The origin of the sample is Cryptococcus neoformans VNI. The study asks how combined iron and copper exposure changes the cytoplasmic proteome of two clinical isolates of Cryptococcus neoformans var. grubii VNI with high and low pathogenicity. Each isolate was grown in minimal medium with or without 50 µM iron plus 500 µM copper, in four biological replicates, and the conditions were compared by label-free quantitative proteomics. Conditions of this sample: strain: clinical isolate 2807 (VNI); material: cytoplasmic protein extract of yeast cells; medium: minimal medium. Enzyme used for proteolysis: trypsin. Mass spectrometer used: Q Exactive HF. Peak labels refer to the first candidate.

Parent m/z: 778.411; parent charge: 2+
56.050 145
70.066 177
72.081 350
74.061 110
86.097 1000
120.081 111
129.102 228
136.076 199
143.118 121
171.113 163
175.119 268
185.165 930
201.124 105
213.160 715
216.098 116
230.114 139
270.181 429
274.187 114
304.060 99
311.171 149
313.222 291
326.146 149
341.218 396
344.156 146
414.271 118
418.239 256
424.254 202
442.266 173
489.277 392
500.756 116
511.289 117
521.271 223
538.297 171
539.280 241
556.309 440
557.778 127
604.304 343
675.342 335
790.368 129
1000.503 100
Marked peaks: immonium P (70.066), immonium V (72.081), immonium T (74.061), immonium L/I (86.097), y1 (175.119), a2 (185.165), b2 (213.160), int. TN (216.098), int. GAT (230.114), b3 (270.181), y2 (274.187), a4 (313.222), b4 (341.218), int. GATN (344.156), a5 (414.271), y4 (418.239), b5-H2O (424.254), b5 (442.266), y5 (489.277), y10++ (500.756), b6-H2O (538.297), b6-NH3 (539.280), b6 (556.309), y11++ (557.778), y6 (604.304), y7 (675.342), y8 (790.368), y10 (1000.503)
Proposed peptide: IVGATNPLDADAGSVR - almost certain, 99%
Mods: none
Molecular formula: C65H110N20O24
Theoretical neutral mass: 1554.8002 Da
Intensity explained: 82%
Backbone bonds with an ion: 12 of 15
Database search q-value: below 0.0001
From protein: Nucleoside diphosphate kinase (CNAG_04577, J9W0Q9)
Residues: 159-174
Protein's organism: Cryptococcus neoformans
Residues the ladder does not order: I1-V2, P7-L8, G13-S14